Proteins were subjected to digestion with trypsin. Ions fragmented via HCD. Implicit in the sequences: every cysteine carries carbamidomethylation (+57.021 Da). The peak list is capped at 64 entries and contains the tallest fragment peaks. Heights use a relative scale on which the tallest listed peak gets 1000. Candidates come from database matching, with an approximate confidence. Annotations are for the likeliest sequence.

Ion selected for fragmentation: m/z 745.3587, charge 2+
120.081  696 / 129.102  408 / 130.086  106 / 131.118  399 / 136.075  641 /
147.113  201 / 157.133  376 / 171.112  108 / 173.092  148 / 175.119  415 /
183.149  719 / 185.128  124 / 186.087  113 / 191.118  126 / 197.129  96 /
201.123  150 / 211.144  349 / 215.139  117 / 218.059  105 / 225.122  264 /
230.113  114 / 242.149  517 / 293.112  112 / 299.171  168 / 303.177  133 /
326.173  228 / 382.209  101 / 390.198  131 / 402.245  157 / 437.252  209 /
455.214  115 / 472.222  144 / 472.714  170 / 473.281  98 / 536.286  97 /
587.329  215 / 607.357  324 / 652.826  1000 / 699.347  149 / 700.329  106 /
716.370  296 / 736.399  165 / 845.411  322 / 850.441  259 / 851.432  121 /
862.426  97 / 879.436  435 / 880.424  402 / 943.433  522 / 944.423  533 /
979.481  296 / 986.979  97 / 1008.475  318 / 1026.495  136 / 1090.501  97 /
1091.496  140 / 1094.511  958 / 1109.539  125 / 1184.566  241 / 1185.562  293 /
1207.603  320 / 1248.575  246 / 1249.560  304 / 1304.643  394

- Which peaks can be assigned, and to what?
  - y1 +K, 147.11
- y5, 536.29
- y6 +Y, 699.35
- y8 +PM[Oxidation], 943.43
- y8++, 472.22
- y9 +F, 1090.50
- y11 +GT, 1248.58
- b2 +LQ, 242.15
- b3 +G, 299.17
- y1-H2O, 129.10
- y1-NH3, 130.09
- y2-NH3, 201.12
- y8-CH4SO, 879.44
- y11-CH4SO, 1184.57
- b2-NH3, 225.12
- b4-H2O, 382.21
- immonium F, 120.08
- immonium Y, 136.08
- y11-CH4SO 13C, 1185.56

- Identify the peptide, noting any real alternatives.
  1) LQGTFPM[Oxidation]YFNGAK | 0.99

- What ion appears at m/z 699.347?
  m/z 699.347 is identified as y6, representing the last 6 residues (YFNGAK), charge 1+.

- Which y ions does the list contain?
  y1, y5, y6, y8, y9 and y11.